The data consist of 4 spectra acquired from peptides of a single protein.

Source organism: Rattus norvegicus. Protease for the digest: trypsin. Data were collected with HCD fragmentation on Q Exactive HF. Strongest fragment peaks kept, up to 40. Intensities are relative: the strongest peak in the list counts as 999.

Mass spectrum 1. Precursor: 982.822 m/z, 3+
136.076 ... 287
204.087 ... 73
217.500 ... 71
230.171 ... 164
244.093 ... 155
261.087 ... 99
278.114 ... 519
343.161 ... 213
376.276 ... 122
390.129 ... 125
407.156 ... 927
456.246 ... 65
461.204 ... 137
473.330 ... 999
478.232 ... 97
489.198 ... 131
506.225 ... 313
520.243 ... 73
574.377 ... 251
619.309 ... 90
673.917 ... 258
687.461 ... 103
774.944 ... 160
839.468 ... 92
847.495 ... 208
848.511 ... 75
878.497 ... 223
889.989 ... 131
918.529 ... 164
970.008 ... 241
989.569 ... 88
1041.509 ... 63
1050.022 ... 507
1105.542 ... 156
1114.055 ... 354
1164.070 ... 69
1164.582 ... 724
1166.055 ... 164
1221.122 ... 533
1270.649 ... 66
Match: YNEVLTQC(cam)C(cam)TESDK(tmt)AAC(cam)LTPK(tmt) (confident)
Identified fragments: 136.076 imm(Y) | 230.171 whole tag | 244.093 internal NE | 261.087 b2-NH3 | 278.114 b2 | 343.161 internal NEV | 376.276 y1 | 390.129 b3-NH3 | 407.156 b3 | 456.246 internal NEVL | 473.330 y2 | 478.232 a4 | 489.198 b4-NH3 | 506.225 b4 | 574.377 y3 | 619.309 b5 | 673.917 y8++ | 687.461 y4 | 774.944 y10++ | 839.468 y11++ | 847.495 y5 | 889.989 y12++ | 918.529 y6 | 970.008 y13++ | 989.569 y7 | 1041.509 y14-NH3++ | 1050.022 y14++ | 1105.542 y15-NH3++ | 1114.055 y15++ | 1164.582 y16++ | 1221.122 y17++ | 1270.649 y18++

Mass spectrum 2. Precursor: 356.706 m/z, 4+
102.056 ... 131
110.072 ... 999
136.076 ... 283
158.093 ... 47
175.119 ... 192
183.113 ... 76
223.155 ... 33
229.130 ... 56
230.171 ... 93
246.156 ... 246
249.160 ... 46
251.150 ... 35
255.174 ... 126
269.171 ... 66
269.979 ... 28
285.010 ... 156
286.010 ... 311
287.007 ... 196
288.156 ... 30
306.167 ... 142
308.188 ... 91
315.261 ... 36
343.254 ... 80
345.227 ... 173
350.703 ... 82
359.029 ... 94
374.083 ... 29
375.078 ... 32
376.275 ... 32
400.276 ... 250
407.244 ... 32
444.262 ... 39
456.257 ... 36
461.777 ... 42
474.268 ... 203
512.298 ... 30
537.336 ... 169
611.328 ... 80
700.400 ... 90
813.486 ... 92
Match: (tmt)-LGHYLHEVAR (confident)
Identified fragments: 102.056 imm(E) | 110.072 imm(H) | 136.076 imm(Y) | 158.093 y1-NH3 | 175.119 y1 | 223.155 internal LH-CO | 229.130 y2-NH3 | 230.171 whole tag | 246.156 y2 | 251.150 internal LH | 269.171 b3++ | 306.167 y5++ | 315.261 a1 | 343.254 b1 | 345.227 y3 | 350.703 b4++ | 400.276 b2 | 407.244 b5++ | 456.257 y4-H2O | 474.268 y4 | 537.336 b3 | 611.328 y5 | 700.400 b4 | 813.486 b5

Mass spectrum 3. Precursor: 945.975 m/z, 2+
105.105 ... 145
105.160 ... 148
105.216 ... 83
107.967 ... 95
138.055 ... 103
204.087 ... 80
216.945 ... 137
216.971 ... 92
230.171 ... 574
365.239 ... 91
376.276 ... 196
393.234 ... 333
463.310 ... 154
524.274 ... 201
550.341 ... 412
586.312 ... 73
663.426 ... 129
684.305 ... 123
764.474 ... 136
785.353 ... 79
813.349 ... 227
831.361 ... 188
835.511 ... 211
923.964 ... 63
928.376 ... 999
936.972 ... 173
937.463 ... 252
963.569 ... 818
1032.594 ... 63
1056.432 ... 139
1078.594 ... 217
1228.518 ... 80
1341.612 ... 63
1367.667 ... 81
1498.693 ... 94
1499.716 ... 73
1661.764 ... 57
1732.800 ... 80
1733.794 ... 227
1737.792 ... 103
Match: (tmt)-YMC(cam)EN(deam)QATISSK(tmt) (confident)
Identified fragments: 230.171 whole tag | 365.239 a1 | 376.276 y1 | 393.234 b1 | 463.310 y2 | 524.274 b2 | 550.341 y3 | 663.426 y4 | 684.305 b3 | 764.474 y5 | 785.353 a4 | 813.349 b4 | 835.511 y6 | 928.376 b5 | 936.972 p-H2O++ | 937.463 p-NH3++ | 963.569 y7 | 1056.432 b6 | 1078.594 y8 | 1228.518 b8 | 1341.612 b9 | 1367.667 y10

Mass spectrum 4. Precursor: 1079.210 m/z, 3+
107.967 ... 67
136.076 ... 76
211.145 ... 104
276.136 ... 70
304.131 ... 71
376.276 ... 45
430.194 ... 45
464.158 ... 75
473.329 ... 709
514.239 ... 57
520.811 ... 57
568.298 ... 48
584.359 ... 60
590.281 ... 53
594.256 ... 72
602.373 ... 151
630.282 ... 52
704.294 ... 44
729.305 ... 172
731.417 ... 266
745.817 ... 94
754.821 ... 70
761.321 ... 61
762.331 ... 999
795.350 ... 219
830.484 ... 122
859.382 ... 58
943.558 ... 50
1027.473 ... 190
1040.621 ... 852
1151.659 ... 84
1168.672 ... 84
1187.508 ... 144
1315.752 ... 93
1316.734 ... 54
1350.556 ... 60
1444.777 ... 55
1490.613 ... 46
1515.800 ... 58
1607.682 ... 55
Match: (tmt)-C(cam)AEGDPPAC(cam)YGTVLAEFQPLVEEPK(tmt) (confident)
Identified fragments: 136.076 imm(Y) | 211.145 internal PL | 276.136 internal FQ | 376.276 y1 | 473.329 y2 | 520.811 y7++ | 568.298 internal PLVEE | 584.359 y3-H2O | 590.281 b3 | 602.373 y3 | 731.417 y4 | 762.331 b5 | 830.484 y5 | 859.382 b6 | 943.558 y6 | 1027.473 b8 | 1040.621 y7 | 1151.659 y8-NH3 | 1168.672 y8 | 1187.508 b9 | 1315.752 y9 | 1350.556 b10 | 1444.777 y10 | 1490.613 b12-H2O | 1515.800 y11 | 1607.682 b13

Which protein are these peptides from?
Albumin (Alb, P02770).

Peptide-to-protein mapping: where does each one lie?
LGHYLHEVAR (159-168), YNEVLTQCCTESDKAACLTPK (185-205), YMCENQATISSK (287-298), CAEGDPPACYGTVLAEFQPLVEEPK (385-409).

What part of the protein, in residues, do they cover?
They cover 68 of 608 residues (11%).